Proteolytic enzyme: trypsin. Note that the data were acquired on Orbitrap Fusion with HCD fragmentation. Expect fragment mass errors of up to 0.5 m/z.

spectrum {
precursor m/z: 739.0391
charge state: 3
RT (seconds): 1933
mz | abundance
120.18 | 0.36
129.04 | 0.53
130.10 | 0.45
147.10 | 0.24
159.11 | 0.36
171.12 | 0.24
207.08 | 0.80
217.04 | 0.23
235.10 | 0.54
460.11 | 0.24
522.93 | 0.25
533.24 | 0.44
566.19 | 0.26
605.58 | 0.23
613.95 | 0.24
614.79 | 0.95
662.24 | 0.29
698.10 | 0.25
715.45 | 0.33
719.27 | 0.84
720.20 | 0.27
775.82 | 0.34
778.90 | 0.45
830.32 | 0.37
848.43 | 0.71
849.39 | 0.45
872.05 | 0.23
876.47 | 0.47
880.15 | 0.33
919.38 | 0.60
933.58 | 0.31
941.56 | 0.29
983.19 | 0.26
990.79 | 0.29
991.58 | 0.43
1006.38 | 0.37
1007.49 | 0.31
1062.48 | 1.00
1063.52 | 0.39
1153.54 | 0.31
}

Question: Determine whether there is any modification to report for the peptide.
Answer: Modifications to report: none.

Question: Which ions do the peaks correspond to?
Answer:
147.10 y1+ +K
533.24 y5+
662.24 y6+ +E
719.27 y7+ +G
848.43 y8+ +E
919.38 y9+ +A
460.11 y9++
1006.38 y10+ +S
1153.54 y11+ +F
941.56 y18++
990.79 y19++ +V
235.10 b2+ +SF
876.47 b8+
933.58 b9+ +G
1062.48 b10+ +E
605.58 b11++ +F
129.04 y1-H2O+
217.04 b2-H2O+
522.93 b10-H2O++
207.08 a2+
120.18 Imm-F
720.20 y7+ iso1
849.39 y8+ iso1
1063.52 b10+ iso1

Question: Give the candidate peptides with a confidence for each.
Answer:
1. SFVTRVSVGEFSAEGEGNSKK (secure)

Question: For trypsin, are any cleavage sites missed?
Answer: 2 left uncut: after R5 and K20.